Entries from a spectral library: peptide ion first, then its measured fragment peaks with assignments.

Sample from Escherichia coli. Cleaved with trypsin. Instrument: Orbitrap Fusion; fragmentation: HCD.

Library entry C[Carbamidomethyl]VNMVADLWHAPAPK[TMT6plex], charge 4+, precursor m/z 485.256
110.071 125 imm H
120.081 74
133.043 82 a(1)
136.076 199
141.102 43 int AP-CO
157.133 27
159.091 118 imm W
159.139 27
169.097 62 int AP
175.119 32
176.166 39
181.108 37 int HA-CO
181.246 32
181.607 186
181.614 41
183.149 27
188.166 27
200.128 48
209.103 116 int HA
212.102 28
214.118 31 int VN
215.084 41
216.097 41
228.123 61
228.134 27
230.176 281
232.111 295 a(2)
237.171 441 y(2)^2
246.090 37
254.149 26
260.106 185 b(2)
273.119 36
301.213 40
309.119 43
315.202 39
324.145 75
343.260 33
345.159 29
346.153 25 a(3)
357.122 28 b(3)-NH3
359.218 39
366.140 33
372.250 65
373.153 26
374.149 661 b(3)
376.281 737 y(1)
395.182 55
400.281 28
402.225 29
414.297 165
427.735 41
429.191 61
437.229 47
457.339 66
459.246 56
464.267 41
470.744 26
471.246 27
472.287 39
473.296 28
473.334 999 y(2)
477.194 41
488.260 128
492.825 33
497.265 41
501.292 38
505.188 147 b(4)
511.262 50
524.261 32
544.371 60 y(3)
552.255 47
553.806 53
562.839 31
567.804 99
572.329 106
587.329 47
593.998 26
594.332 50
595.298 52
602.867 39
603.368 39
616.329 41
616.832 42
623.292 87
637.850 164
641.423 314 y(4)
643.366 206
644.352 114
648.360 51
651.849 78
666.335 38
672.401 37
684.903 83
694.330 66
712.461 93 y(5)
716.384 40
716.887 61
743.439 100
756.449 72
870.491 52
Confidence: firm, 99%